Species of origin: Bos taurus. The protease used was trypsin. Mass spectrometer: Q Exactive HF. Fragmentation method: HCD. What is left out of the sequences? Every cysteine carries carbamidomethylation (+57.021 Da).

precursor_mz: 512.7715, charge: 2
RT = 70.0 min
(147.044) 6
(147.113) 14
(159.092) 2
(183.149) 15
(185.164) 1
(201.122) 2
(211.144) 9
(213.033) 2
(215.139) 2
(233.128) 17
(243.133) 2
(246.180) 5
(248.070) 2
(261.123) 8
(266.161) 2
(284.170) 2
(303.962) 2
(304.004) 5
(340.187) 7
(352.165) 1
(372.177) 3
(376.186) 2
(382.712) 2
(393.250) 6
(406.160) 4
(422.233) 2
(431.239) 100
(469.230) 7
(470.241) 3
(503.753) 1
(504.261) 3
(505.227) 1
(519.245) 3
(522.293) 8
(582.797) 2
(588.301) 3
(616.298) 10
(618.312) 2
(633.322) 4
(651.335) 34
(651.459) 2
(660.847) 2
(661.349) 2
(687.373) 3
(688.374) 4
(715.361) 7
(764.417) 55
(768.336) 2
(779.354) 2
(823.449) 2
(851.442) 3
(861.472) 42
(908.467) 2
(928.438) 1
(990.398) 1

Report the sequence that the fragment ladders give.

Precursor: m/z 512.7715; charge: 2+; neutral mass: 1023.528 Da.

Reading from the C-terminal end, the y series starts at water plus a proton (19.018):
y1 147.113: +128.095 = K
y2 246.180: +99.067 = V
y3 393.250: +147.070 = F
y4 522.293: +129.043 = E
y5 651.335: +129.042 = E
y6 764.417: +113.082 = L/I
y7 861.472: +97.055 = P
From the final y ion to the whole peptide (MH+): 163.06 = Y

The b series goes from the N-terminus, and its starting value is a proton (1.007):
b2 261.123: +260.116 = a gap that could be L/I + M(+15.99), or P + Y
b(n) 779.354: +518.231 = a gap of unknown composition
The gap from the last b ion to the whole peptide (MH+, less water) is 227.17, which corresponds to a gap that could be K + V

Spectrum assigned to YPLEEFVK (calc. 1023.528 Da). Caveat: nothing in these steps tells L from I.

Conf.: high
Fragment annotation: 147.113 = y(1); 246.180 = y(2); 393.250 = y(3); 522.293 = y(4); 651.335 = y(5); 764.417 = y(6); 382.712 = y(6)^2; 861.472 = y(7); 431.239 = y(7)^2; 261.123 = b(2); 779.354 = b(6); 633.322 = y(5)-18; 422.233 = y(7)-18^2; 233.128 = a(2); 504.261 = prec-17^2; 183.149 = internal PL-28; 211.144 = internal PL; 215.139 = internal LE-28; 243.133 = internal LE; 340.187 = internal PLE; 372.177 = internal LEE; 376.186 = internal EFV; 406.160 = internal EEF; 469.230 = internal PLEE; 505.227 = internal EEFV; 519.245 = internal LEEF; 616.298 = internal PLEEF; 715.361 = internal PLEEFV